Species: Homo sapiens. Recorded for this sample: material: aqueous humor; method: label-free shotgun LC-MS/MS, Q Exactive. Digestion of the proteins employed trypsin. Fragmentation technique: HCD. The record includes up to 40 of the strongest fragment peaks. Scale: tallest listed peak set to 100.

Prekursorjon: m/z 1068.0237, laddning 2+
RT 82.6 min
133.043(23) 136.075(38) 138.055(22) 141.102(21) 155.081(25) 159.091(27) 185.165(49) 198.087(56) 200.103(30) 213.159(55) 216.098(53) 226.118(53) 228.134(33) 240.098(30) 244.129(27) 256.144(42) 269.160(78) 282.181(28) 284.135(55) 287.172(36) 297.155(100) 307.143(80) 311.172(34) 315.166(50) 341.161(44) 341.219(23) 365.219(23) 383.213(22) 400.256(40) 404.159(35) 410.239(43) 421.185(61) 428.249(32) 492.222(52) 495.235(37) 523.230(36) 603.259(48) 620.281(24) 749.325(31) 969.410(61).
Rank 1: AGSVLVQAGPWVGYEQANC[Carbamidomethyl]K via the M+1 peak
Conf.: very likely
Modifications: carbamidomethylation on C19
Formula: C94H144N26O29S
Calculated mass: 2133.0313 Da
Bonds covered: 9 of 19
Protein match: Beta-crystallin B2 (CRYBB2, P43320)
Taxon: Homo sapiens
Neutral mass: 2134.033 Da (M+1 peak)
Order taken from the database: A1-S3, V6-V12, G13-Y14, C19-K20
Fragment assignments: {"307.143": "y2", "421.185": "y3", "492.222": "y4", "620.281": "y5", "749.325": "y6", "969.410": "y8", "216.098": "b3", "315.166": "b4", "428.249": "b5", "404.159": "y3-NH3", "603.259": "y5-NH3", "198.087": "b3-H2O", "297.155": "b4-H2O", "410.239": "b5-H2O", "287.172": "a4", "400.256": "a5", "155.081": "internal-GP", "185.165": "internal-VL-CO", "200.103": "internal-QA", "213.159": "internal-VL", "226.118": "internal-AGP", "228.134": "internal-VQ", "244.129": "internal-GSV", "341.161": "internal-GPW", "341.219": "internal-LVQ", "133.043": "Imm-C(cam)", "136.075": "Imm-Y", "159.091": "Imm-W"}